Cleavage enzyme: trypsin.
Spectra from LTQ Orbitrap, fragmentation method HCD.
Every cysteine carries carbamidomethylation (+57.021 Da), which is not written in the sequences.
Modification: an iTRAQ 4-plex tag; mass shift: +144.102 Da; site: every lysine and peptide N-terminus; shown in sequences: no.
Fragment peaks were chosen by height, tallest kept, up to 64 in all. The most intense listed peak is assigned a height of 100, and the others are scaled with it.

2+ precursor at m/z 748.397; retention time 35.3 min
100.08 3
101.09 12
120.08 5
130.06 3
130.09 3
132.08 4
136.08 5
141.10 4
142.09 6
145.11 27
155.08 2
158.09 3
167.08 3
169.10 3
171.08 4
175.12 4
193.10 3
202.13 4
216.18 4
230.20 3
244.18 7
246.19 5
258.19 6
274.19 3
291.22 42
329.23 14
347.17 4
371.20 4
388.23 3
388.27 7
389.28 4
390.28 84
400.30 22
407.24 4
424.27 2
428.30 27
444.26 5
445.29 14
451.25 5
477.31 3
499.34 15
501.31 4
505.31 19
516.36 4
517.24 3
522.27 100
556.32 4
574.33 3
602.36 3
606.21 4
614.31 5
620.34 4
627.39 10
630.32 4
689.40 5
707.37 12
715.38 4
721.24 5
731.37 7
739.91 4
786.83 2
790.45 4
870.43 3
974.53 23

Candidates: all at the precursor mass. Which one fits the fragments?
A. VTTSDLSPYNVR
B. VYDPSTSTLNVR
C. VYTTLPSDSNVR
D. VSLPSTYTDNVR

Answer: B

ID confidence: 0.99
Explained peaks: Y immonium 136.08 | intact tag 145.11 | y1-NH3 158.09 | y1 175.12 | a1 216.18 | b1 244.18 | y2 274.19 | y3-NH3 371.20 | y3 388.23 | b2 407.24 | y4 501.31 | b3 522.27 | y5 602.36 | y6 689.40 | y7 790.45 | y9 974.53